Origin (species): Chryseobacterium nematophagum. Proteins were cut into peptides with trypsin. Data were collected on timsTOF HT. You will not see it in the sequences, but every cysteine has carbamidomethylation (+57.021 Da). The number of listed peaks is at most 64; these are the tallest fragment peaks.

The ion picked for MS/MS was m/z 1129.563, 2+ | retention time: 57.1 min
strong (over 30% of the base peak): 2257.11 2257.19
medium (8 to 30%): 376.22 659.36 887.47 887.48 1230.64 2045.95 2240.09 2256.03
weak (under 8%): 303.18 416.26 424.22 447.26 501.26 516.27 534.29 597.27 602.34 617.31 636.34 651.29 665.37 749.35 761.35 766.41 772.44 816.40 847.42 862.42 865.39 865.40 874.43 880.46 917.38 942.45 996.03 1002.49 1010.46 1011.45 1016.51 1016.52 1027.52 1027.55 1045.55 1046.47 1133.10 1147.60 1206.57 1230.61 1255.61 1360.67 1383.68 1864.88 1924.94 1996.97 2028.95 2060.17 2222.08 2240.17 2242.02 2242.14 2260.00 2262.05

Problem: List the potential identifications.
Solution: VIYASTDDYTLEDLGWLQR 99%

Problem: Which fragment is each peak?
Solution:
y2 303.18
y3 416.26
y4 602.34
y5 659.36
y6 772.44
y7 887.48
y8 1016.51
y10 1230.64
y17 2045.95
b3 376.22
b4 447.26
b5 534.29
b8 865.39
y16-H2O 1864.88
y17-NH3 2028.95
b5-H2O 516.27
b9-H2O 1010.46
Probable second peptide in the scan: FLAADENIQDIFNTQIYNK [z=2] - b7 761.35, y6 766.41, b8 874.43, b9 1002.49, y8 1027.52, b11 1230.61, b17 1996.97